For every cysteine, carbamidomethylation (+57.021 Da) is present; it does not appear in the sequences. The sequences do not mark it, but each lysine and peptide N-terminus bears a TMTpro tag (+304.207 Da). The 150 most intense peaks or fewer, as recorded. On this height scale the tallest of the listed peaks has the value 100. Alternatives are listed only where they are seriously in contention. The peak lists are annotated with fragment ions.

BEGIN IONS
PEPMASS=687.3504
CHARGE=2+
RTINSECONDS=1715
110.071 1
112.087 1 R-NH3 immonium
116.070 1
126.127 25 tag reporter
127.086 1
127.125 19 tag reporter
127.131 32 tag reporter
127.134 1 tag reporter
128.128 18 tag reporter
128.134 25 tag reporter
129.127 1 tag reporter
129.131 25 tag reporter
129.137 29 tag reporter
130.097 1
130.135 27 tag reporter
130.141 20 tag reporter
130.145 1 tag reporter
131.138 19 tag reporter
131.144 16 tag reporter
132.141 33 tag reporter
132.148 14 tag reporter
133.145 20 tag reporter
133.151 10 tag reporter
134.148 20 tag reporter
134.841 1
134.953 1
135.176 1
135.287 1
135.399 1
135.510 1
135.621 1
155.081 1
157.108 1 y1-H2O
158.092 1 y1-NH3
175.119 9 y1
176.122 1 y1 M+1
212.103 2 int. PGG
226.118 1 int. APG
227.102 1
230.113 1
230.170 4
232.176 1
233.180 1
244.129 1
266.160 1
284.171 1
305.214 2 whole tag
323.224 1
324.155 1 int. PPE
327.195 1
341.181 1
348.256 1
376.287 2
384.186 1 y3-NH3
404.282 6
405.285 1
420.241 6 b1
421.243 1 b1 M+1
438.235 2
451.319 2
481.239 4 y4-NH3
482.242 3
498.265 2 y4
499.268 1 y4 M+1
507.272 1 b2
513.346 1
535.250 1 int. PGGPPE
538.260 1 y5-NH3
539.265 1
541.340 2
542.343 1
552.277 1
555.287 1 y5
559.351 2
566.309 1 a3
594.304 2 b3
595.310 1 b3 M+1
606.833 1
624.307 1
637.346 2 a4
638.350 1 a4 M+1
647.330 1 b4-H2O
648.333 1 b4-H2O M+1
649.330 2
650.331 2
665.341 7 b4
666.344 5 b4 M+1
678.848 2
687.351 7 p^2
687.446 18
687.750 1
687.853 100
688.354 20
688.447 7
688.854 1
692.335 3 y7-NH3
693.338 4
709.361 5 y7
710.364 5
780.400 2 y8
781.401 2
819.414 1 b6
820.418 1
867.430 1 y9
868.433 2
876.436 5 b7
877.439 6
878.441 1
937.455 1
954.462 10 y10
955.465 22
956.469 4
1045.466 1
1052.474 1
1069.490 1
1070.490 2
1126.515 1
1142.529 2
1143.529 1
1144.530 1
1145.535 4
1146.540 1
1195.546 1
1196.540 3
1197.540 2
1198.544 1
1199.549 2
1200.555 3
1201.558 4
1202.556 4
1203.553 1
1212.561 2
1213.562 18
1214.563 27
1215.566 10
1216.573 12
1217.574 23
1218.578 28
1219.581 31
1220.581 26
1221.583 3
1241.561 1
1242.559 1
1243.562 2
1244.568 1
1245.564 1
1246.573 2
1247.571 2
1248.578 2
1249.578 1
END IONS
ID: DSSAPGGPPER
Confidence in the match: 99%
Alternative assignments: none in contention
Modifications: only the fixed ones; Mass error: -3.3 ppm; Explained intensity: 48%; Backbone bonds with an ion: 7 of 10; Precursor neutral mass: 1372.686 Da; Residues the ladder does not order: P5-G6, P8-E10

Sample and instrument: The sample originates from Homo sapiens. enzyme=trypsin. Mass spectrometer: Orbitrap Exploris 480. Fragmentation method: HCD.